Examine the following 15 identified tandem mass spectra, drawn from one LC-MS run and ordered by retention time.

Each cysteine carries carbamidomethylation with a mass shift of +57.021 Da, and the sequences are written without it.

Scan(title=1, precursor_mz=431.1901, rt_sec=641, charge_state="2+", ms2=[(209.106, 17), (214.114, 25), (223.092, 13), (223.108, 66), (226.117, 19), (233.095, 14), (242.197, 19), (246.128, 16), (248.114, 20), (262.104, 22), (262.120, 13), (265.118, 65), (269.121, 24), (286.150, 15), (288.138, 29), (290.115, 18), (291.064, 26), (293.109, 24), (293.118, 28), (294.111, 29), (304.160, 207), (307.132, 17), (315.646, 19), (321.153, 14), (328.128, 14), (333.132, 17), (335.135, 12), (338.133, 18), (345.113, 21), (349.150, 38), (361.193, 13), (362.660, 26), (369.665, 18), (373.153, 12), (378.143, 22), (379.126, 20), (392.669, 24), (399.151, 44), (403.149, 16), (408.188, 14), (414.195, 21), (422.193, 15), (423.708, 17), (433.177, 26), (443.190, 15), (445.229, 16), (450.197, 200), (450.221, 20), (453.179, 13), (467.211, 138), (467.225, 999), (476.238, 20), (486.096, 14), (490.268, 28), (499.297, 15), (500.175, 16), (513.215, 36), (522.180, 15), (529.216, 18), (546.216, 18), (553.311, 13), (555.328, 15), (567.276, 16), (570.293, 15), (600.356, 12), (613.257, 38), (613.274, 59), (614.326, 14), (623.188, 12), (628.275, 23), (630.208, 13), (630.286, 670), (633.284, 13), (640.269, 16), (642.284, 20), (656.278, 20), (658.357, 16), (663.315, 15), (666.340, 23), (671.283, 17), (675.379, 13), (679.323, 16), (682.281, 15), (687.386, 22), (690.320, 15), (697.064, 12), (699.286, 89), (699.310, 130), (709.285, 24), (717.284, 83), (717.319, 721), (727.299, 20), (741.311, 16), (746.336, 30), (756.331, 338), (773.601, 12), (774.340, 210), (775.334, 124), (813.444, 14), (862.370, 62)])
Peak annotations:
m/z 286.15: y2-H2O
m/z 304.16: y2
m/z 307.13: y4-NH3++
m/z 315.65: y4++
m/z 450.20: y3-NH3
m/z 467.23: y3
m/z 613.26: y4-NH3
m/z 630.29: y4
m/z 699.31: y5-H2O
m/z 717.32: y5
m/z 756.33: y6-H2O
m/z 774.34: y6
Candidates, best first:
#1 SGSYYER - confident
Chemical formula: C37H52N10O14

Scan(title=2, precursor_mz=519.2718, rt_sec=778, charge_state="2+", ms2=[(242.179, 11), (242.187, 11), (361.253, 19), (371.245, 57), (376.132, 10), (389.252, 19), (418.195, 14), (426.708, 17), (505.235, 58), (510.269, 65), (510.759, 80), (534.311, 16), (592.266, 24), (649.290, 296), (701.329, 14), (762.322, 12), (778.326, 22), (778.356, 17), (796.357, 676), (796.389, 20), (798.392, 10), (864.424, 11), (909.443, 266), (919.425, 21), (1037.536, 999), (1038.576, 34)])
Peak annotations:
m/z 242.19: b2
m/z 371.25: b3-H2O
m/z 389.25: b3
m/z 505.24: y4
m/z 510.27: prec-H2O++
m/z 510.76: prec-NH3++
m/z 592.27: y5
m/z 649.29: y6
m/z 778.36: y7-H2O
m/z 796.36: y7
m/z 909.44: y8
m/z 1037.54: prec
Candidates, best first:
#1 KLFGSSNER - confident
Chemical formula: C44H72N14O15

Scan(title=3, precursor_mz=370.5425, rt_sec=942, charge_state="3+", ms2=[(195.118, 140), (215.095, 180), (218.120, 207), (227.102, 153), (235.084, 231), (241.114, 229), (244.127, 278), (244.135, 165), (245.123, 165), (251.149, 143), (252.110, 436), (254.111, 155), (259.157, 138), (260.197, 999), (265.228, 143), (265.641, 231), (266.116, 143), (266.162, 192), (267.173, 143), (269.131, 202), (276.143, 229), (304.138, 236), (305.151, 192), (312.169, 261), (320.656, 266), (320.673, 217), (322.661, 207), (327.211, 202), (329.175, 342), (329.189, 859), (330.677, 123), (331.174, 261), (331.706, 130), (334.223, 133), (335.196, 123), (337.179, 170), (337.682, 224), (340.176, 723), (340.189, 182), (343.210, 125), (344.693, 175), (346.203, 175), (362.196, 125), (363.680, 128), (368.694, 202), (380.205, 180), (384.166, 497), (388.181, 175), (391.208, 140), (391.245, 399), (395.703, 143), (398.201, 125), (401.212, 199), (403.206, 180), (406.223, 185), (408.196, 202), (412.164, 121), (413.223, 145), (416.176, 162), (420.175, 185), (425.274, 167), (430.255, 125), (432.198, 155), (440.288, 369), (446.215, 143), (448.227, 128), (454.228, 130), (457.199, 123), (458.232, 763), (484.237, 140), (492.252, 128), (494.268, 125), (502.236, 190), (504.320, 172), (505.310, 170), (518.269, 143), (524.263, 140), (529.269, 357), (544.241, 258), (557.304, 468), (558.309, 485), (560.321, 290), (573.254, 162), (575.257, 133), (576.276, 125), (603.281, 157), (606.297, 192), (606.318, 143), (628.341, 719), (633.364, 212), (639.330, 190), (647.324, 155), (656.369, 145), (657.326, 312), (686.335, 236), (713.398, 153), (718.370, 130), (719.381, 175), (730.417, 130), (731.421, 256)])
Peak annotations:
m/z 235.08: b2-NH3
m/z 252.11: b2
m/z 260.20: y2
m/z 362.20: b3-H2O
m/z 380.21: b3
m/z 391.25: y3
m/z 504.32: y4
m/z 606.30: b5
m/z 633.36: y5
m/z 713.40: y6-NH3
m/z 719.38: b6
m/z 730.42: y6
Candidates, best first:
#1 NHKPEIMLK - confident
Chemical formula: C49H84N14O13S

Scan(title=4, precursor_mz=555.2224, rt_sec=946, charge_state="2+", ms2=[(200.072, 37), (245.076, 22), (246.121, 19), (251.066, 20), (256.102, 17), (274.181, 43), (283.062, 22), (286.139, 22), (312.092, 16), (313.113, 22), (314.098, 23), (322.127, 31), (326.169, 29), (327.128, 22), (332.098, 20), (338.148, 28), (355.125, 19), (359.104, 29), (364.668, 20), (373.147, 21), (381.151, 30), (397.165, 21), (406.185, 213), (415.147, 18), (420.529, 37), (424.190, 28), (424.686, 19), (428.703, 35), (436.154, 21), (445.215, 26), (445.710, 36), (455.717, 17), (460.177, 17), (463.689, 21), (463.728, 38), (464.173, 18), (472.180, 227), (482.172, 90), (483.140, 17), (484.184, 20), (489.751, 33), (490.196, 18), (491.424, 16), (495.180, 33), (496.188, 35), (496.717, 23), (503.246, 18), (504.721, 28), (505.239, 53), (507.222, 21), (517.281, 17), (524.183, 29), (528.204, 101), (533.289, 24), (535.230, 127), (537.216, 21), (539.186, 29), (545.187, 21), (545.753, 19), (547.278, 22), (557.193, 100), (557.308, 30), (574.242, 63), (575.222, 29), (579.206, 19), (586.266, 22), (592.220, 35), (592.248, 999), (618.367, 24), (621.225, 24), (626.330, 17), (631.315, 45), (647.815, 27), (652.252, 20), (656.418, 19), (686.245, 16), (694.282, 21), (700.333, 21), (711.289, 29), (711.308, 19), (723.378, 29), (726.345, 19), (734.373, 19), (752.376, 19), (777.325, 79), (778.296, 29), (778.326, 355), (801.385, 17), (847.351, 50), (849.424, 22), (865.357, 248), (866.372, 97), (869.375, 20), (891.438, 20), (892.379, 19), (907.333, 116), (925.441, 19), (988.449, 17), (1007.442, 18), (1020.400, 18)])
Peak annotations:
m/z 245.08: b2
m/z 314.10: b3-H2O
m/z 373.15: int WGE
m/z 381.15: y6-NH3++
m/z 406.19: y3
m/z 535.23: y4
m/z 557.19: b5-H2O
m/z 574.24: y5-H2O
m/z 575.22: y5-NH3
m/z 592.25: y5
m/z 686.25: b6-H2O
m/z 778.33: y6
m/z 847.35: y7-H2O
m/z 865.36: y7
Candidates, best first:
#1 EDSWGECAR - confident
Chemical formula: C44H64N14O18S

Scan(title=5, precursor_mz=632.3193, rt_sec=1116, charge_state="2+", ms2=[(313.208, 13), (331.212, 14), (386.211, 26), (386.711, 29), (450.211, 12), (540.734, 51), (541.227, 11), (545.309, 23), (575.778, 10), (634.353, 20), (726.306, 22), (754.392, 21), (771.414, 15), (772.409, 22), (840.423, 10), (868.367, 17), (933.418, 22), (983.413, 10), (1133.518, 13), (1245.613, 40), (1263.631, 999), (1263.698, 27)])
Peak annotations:
m/z 313.21: y2-H2O
m/z 386.21: y6++
m/z 545.31: y4
m/z 575.78: y9++
m/z 754.39: y6-NH3
m/z 771.41: y6
m/z 933.42: b8
m/z 1133.52: y9-NH3
m/z 1263.63: prec
Candidates, best first:
#1 ISYEPEVDRR - fairly confident
Chemical formula: C54H86N16O19

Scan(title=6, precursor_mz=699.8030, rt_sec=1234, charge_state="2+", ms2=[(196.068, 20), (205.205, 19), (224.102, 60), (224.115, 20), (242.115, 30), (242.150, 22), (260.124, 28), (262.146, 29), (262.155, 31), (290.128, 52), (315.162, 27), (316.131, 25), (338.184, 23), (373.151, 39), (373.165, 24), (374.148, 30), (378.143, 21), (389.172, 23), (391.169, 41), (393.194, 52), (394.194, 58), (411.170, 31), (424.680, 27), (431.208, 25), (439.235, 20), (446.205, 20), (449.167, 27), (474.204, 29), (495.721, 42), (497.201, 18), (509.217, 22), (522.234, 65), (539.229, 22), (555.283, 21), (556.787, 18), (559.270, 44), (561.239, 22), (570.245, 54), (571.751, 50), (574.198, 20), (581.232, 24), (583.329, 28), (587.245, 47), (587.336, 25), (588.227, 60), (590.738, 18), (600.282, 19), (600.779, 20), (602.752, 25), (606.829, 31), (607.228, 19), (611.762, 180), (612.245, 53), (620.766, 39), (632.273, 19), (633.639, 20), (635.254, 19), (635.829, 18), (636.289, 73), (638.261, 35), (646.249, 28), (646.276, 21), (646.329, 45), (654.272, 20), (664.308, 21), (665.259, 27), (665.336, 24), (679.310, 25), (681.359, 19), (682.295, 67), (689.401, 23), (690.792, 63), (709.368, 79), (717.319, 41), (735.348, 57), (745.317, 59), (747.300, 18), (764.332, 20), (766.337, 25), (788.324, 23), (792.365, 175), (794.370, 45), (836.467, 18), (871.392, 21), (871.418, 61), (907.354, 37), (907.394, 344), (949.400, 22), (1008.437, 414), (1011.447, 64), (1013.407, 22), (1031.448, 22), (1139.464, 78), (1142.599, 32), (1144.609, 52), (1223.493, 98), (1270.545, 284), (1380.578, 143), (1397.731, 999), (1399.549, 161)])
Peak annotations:
m/z 242.12: b3-H2O
m/z 260.12: b3
m/z 262.16: y2
m/z 373.15: b4-H2O
m/z 391.17: b4
m/z 393.19: y3
m/z 449.17: int TMTD
m/z 474.20: b5-H2O
m/z 495.72: y9-H2O++
m/z 522.23: y4
m/z 561.24: y10-H2O++
m/z 570.25: y10++
m/z 607.23: b6
m/z 611.76: y11-H2O++
m/z 612.25: y11-NH3++
m/z 620.77: y11++
m/z 636.29: y5
m/z 646.25: b7-H2O
m/z 690.79: prec-H2O++
m/z 735.35: y6
m/z 745.32: b8-H2O
m/z 792.37: y7
m/z 907.39: y8
m/z 1008.44: y9
m/z 1139.46: y10
m/z 1223.49: y11-NH3
Candidates, best first:
#1 ASTMTDGVNEMSR - confident
Chemical formula: C53H91N17O23S2

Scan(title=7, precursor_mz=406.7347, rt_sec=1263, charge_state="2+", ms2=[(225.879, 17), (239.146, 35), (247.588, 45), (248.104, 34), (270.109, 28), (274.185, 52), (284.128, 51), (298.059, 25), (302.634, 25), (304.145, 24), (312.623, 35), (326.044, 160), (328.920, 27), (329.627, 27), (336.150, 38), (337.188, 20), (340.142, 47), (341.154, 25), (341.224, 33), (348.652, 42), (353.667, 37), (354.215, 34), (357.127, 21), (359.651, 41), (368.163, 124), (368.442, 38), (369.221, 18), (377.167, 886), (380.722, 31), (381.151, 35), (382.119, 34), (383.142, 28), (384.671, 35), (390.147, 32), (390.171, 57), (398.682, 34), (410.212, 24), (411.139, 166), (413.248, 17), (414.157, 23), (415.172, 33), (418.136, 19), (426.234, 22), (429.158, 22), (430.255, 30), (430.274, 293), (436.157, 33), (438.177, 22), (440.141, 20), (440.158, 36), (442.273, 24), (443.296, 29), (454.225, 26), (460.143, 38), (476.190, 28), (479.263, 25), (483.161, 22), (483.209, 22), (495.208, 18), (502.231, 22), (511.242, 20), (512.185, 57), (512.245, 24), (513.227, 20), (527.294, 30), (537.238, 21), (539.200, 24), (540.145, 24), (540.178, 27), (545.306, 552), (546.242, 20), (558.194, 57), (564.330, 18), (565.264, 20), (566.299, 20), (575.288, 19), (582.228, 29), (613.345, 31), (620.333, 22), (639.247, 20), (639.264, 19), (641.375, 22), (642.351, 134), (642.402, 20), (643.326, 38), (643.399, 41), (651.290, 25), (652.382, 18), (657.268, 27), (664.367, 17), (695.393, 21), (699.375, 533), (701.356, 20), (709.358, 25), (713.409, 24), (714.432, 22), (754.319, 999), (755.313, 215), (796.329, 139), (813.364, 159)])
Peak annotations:
m/z 270.11: int GPD
m/z 413.25: y4-NH3
m/z 426.23: a5
m/z 430.27: y4
m/z 454.23: b5
m/z 527.29: y5-H2O
m/z 545.31: y5
m/z 620.33: b7-H2O
m/z 642.35: y6
m/z 699.38: y7
Candidates, best first:
#1 IGPDAIAR - confident
Chemical formula: C35H61N11O11

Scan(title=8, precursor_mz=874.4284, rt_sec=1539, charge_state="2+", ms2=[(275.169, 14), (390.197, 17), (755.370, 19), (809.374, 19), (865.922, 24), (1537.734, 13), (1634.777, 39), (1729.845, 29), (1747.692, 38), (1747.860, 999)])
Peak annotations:
m/z 275.17: y3
m/z 390.20: y4
m/z 755.37: y7
m/z 809.37: y16-NH3++
m/z 865.92: prec-NH3++
m/z 1537.73: y15
m/z 1634.78: y16
m/z 1747.86: prec
Candidates, best first:
#1 LPGGNPEQSIEHVDAGK - fairly confident
Chemical formula: C74H118N22O27

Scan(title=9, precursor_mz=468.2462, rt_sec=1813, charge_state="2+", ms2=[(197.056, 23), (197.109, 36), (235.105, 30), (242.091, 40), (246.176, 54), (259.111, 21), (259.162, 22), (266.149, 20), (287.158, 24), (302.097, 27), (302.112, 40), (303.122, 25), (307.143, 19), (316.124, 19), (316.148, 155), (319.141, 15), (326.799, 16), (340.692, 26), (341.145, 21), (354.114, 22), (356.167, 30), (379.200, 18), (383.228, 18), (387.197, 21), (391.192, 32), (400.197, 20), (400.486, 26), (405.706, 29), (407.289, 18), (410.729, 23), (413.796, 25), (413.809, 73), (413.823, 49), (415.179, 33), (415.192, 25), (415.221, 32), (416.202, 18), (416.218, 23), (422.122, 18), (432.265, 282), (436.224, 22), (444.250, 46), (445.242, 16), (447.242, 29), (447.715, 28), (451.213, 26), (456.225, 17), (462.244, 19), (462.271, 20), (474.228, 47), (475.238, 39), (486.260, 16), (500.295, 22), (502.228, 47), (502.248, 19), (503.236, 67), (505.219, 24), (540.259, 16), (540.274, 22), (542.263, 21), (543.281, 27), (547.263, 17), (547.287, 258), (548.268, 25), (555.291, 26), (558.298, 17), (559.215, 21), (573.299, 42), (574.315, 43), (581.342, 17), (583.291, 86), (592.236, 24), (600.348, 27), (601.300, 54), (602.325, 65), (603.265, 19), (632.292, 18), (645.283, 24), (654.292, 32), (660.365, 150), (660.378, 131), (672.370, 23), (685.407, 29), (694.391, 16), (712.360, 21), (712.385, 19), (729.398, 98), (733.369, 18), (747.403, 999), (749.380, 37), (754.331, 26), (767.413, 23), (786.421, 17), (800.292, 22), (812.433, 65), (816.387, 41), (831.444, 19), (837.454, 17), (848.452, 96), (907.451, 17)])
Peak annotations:
m/z 316.15: int SLD
m/z 416.22: y7-NH3++
m/z 432.27: y3
m/z 502.23: int SLDW
m/z 547.29: y4
m/z 660.38: y5
m/z 729.40: y6-H2O
m/z 747.40: y6
m/z 848.45: y7
Candidates, best first:
#1 STSLDWVK - confident
Chemical formula: C42H66N10O14

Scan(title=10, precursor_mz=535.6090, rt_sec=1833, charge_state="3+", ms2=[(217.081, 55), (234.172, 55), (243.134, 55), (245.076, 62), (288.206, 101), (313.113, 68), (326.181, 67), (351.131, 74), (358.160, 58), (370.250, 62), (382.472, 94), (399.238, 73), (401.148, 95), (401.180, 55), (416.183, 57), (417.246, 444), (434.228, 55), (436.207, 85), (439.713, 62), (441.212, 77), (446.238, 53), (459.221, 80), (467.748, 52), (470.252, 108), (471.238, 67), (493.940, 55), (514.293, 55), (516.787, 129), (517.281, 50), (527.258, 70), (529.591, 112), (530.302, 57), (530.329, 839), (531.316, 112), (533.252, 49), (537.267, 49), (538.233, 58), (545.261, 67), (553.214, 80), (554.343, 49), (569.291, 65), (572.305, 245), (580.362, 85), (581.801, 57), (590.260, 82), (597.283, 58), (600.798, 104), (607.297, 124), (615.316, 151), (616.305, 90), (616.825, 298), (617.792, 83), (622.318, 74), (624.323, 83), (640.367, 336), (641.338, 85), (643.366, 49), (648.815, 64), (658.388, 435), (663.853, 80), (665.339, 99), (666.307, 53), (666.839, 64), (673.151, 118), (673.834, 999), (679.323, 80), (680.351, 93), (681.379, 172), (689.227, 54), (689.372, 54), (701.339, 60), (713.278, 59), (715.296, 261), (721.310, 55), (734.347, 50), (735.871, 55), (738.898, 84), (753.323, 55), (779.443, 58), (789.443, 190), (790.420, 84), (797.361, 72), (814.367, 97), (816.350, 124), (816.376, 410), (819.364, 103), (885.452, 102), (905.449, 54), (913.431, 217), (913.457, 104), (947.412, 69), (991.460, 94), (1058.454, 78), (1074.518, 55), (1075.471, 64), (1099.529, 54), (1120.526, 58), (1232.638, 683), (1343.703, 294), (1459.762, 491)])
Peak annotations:
m/z 217.08: a2
m/z 245.08: b2
m/z 288.21: y2
m/z 358.16: b3
m/z 399.24: y3-H2O
m/z 417.25: y3
m/z 459.22: int KQSD
m/z 529.59: prec-H2O+++
m/z 530.33: y4
m/z 538.23: b9++
m/z 597.28: b5-NH3
m/z 615.32: y10-H2O++
m/z 624.32: y10++
m/z 658.39: y5
m/z 701.34: b6
m/z 816.38: b7
m/z 947.41: b8
m/z 1058.45: b9-NH3
m/z 1075.47: b9
m/z 1343.70: y11-NH3
Candidates, best first:
#1 DELKQSDMQIELR - fairly confident
Chemical formula: C66H113N19O25S

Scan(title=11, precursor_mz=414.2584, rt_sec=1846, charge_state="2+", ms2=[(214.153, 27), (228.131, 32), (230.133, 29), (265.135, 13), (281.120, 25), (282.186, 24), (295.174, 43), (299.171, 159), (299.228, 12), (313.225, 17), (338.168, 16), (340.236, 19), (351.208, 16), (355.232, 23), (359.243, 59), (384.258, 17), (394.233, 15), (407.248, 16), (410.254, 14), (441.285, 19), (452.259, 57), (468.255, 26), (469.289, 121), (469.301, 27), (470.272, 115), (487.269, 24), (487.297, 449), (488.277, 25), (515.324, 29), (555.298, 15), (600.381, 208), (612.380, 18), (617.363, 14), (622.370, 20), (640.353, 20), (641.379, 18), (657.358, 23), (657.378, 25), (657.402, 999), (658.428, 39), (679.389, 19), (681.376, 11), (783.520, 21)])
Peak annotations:
m/z 228.13: b3
m/z 299.17: int GLQ
m/z 355.23: int LQI
m/z 469.29: y4-H2O
m/z 470.27: y4-NH3
m/z 487.30: y4
m/z 600.38: y5
m/z 657.40: y6
Candidates, best first:
#1 GLGLQIAR - confident
Chemical formula: C36H66N12O10

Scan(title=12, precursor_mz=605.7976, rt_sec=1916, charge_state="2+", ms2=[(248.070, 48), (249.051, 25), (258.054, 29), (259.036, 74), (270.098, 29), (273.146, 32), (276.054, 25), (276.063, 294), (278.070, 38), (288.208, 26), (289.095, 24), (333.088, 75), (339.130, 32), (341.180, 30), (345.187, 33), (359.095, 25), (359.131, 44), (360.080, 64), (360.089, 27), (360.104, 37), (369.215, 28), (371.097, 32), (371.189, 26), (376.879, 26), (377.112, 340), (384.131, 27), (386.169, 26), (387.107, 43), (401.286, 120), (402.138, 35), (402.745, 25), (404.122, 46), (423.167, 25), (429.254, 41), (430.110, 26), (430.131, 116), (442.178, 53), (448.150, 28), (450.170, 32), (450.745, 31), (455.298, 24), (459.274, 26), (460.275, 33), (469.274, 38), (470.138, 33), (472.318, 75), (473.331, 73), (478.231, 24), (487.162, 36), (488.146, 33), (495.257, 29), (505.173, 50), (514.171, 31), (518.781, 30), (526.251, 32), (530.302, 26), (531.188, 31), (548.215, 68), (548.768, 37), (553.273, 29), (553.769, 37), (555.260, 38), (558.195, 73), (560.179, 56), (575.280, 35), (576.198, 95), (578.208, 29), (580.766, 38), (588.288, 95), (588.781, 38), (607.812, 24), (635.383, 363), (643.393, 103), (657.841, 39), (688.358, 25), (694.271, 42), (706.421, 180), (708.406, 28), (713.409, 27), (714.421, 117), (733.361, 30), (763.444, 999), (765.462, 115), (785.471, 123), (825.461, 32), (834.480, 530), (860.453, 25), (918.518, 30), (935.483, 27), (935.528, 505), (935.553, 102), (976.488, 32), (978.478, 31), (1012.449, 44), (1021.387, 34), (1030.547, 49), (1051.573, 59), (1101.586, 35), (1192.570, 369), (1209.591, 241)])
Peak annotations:
m/z 248.07: a2
m/z 258.05: b2-H2O
m/z 276.06: b2
m/z 288.21: y2
m/z 359.10: b3-H2O
m/z 377.11: b3
m/z 401.29: y3
m/z 430.13: b4-H2O
m/z 448.15: b4
m/z 455.30: y4-NH3
m/z 472.32: y4
m/z 487.16: b5-H2O
m/z 505.17: b5
m/z 548.22: a6
m/z 558.20: b6-H2O
m/z 576.20: b6
m/z 635.38: y5
m/z 706.42: y6
m/z 763.44: y7
m/z 834.48: y8
m/z 918.52: y9-NH3
m/z 935.53: y9
Candidates, best first:
#1 CDTAGAYAILR - confident
Chemical formula: C51H83N15O17S

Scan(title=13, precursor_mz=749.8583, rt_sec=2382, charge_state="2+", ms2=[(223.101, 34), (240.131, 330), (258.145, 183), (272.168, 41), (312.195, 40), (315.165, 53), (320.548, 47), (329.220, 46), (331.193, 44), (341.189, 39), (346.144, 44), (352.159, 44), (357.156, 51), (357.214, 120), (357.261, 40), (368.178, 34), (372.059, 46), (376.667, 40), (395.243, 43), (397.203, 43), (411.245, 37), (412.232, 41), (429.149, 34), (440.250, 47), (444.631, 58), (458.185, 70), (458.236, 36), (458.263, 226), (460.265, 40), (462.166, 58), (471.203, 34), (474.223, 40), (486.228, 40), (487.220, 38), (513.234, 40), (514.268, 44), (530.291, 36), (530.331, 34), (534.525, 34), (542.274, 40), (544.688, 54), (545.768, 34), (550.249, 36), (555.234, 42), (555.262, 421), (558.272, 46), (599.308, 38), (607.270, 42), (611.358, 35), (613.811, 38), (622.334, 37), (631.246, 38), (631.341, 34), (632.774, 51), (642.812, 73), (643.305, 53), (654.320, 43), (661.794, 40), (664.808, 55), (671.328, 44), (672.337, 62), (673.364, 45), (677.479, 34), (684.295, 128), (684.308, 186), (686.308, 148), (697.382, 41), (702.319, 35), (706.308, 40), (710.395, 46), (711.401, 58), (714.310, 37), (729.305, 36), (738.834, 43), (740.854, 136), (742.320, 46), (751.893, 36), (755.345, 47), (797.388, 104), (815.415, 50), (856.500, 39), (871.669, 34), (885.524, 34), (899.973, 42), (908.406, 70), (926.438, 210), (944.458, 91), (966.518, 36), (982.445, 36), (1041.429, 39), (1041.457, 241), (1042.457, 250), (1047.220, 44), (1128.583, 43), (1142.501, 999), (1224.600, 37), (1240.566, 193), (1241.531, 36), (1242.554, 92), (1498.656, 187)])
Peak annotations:
m/z 240.13: b3-H2O
m/z 258.15: b3
m/z 329.22: a4
m/z 357.21: b4
m/z 440.25: b5-H2O
m/z 458.26: b5
m/z 555.26: y4
m/z 684.31: y5
m/z 702.32: b7
m/z 740.85: prec-H2O++
m/z 797.39: y6
m/z 815.42: b8
m/z 908.41: y7-H2O
m/z 926.44: y7
m/z 944.46: b9
m/z 1041.46: y8
m/z 1042.46: y8 iso1
m/z 1142.50: y9
Candidates, best first:
#1 ASVVTDEIECFTK - confident
Chemical formula: C64H103N15O24S

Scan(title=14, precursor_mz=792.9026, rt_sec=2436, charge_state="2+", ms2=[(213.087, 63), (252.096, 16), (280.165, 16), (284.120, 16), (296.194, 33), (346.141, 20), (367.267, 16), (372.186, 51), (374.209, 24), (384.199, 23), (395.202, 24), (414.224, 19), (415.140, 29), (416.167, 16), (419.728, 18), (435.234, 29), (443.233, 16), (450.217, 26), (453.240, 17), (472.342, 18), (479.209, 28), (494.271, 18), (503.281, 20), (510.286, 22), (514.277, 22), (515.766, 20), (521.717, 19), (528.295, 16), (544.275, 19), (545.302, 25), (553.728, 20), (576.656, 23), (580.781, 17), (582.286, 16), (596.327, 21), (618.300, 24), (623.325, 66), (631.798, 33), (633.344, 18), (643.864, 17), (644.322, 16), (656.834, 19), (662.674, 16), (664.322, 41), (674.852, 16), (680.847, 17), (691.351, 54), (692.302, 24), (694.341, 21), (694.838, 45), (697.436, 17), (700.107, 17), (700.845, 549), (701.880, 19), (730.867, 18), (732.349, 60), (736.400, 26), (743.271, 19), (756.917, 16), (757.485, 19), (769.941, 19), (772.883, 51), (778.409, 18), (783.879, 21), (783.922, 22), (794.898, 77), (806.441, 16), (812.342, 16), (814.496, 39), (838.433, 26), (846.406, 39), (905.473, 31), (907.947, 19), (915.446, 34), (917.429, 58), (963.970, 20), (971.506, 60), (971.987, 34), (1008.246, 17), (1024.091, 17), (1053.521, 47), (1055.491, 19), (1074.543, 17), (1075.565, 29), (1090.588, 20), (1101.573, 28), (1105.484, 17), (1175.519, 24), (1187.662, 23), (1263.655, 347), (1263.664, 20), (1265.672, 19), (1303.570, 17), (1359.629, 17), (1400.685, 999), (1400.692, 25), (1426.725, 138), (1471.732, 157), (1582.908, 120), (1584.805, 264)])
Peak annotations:
m/z 395.20: y3
m/z 494.27: y4
m/z 623.33: y5
m/z 736.40: y6
m/z 1053.52: y9
m/z 1263.66: y11
m/z 1426.73: y12
Candidates, best first:
#1 ASYPISETLEVYGR - fairly confident
Chemical formula: C71H109N17O24
Probably mixed in: LASYLDKVQALEEANNDLENK/3 at m/z 793.06, with y4 503.28, y6 732.35, y8 917.43, y10 1175.52

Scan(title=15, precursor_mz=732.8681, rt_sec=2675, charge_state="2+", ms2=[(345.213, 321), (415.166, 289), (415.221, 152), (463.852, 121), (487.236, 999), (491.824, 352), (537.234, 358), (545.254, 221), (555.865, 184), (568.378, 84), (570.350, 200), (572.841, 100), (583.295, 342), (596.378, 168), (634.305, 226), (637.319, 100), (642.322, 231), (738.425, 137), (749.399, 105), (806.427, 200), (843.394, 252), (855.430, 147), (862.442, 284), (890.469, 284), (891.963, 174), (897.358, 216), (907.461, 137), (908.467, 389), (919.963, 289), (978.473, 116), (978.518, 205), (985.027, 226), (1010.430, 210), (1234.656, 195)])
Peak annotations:
m/z 415.22: int TLEA
m/z 487.24: b4
m/z 749.40: y7
m/z 806.43: y8
m/z 907.46: y9
m/z 978.52: y10
Candidates, best first:
#1 [Acetyl]-TTLEATGGAFELGR - fairly confident
Chemical formula: C63H101N17O23

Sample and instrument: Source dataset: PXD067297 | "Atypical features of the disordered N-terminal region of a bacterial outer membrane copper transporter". The sample originates from Caulobacter vibrioides NA1000. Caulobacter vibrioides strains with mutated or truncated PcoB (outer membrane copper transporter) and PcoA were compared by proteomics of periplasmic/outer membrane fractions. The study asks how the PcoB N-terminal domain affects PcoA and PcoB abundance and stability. Recorded for this sample: strain: NA1000; medium: PYE. The digesting enzyme was trypsin. MS used: timsTOF Pro.